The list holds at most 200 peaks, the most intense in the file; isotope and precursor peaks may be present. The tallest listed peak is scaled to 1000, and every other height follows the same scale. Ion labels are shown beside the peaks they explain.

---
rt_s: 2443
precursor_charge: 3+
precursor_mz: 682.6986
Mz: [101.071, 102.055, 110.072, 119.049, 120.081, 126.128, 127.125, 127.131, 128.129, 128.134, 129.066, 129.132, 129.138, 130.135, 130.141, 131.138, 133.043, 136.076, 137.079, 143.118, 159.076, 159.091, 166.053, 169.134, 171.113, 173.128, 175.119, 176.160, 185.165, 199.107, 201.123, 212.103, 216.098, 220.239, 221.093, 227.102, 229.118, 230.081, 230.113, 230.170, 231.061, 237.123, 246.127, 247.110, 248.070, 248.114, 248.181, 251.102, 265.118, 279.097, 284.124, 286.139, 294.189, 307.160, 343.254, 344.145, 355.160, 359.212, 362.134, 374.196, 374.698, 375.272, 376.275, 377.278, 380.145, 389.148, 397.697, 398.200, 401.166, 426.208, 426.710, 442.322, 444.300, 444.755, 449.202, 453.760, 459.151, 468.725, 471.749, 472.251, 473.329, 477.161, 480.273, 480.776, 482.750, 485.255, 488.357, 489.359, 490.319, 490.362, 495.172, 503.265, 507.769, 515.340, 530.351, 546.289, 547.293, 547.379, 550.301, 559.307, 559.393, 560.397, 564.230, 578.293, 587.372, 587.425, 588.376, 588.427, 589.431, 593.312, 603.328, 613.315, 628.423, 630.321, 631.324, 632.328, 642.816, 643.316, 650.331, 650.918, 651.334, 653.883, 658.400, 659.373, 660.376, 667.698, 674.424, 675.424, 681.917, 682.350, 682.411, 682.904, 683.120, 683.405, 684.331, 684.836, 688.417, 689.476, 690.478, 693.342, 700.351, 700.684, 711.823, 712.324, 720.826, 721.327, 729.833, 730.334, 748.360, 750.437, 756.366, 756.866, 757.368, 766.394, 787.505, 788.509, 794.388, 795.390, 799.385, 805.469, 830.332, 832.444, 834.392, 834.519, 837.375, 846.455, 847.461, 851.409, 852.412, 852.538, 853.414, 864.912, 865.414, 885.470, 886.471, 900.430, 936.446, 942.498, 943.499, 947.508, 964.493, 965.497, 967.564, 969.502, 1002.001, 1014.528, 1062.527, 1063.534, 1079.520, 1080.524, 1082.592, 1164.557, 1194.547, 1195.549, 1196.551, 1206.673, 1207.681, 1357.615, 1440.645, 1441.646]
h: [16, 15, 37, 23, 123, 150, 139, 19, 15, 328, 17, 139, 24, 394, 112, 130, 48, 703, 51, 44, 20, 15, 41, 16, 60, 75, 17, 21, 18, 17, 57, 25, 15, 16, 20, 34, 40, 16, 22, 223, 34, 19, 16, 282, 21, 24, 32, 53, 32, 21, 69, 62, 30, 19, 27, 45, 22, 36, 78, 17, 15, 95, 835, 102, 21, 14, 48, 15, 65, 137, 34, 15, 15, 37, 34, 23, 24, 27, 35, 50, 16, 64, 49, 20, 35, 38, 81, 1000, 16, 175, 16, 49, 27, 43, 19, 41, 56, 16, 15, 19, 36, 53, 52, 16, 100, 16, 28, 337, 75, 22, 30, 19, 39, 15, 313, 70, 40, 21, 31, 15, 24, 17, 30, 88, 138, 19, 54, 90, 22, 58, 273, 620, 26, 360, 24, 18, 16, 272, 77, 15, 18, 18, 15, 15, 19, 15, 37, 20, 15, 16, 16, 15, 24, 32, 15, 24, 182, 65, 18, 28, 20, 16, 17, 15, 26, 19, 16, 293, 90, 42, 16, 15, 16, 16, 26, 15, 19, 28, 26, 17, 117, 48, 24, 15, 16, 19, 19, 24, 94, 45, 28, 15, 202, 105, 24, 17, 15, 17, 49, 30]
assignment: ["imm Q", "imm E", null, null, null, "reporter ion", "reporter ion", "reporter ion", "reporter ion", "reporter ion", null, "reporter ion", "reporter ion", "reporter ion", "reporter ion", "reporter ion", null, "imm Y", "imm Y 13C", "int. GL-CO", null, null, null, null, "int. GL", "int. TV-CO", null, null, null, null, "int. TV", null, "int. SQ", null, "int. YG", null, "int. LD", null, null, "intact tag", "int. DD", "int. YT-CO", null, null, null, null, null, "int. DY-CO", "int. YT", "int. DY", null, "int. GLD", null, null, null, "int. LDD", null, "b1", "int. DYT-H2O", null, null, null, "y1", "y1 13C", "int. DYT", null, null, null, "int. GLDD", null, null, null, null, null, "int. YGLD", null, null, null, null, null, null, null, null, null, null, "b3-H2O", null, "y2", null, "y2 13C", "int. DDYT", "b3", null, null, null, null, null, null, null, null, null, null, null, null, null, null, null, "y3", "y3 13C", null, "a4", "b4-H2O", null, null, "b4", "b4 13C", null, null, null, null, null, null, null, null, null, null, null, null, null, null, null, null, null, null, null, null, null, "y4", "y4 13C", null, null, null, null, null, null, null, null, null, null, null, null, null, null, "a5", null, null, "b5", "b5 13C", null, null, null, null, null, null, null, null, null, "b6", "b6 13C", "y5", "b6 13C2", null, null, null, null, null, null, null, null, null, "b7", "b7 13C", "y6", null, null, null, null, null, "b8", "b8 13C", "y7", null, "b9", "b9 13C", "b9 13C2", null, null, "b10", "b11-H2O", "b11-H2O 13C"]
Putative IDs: {"(+229.16)-EGSQYGLDDYTVLK(+229.16)": "99%"}
Modified residues: a TMT 6/10/11-plex tag on the N-terminus and a TMT 6/10/11-plex tag on K14 | Theoretical neutral mass: 2045.0723 Da | Mass error: +0.8 ppm | Share of listed intensity explained: 61% | Bonds covered: 12 of 13 | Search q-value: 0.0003 | Observed mass: 2045.074 Da

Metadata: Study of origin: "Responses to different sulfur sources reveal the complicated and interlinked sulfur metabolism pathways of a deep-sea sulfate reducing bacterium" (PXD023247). The biological material was derived from Oceanidesulfovibrio marinus. Sample details: run type: fraction series; strain: CS1; material: cells. Cleavage enzyme: trypsin. Which instrument and fragmentation? Q Exactive Plus and HCD.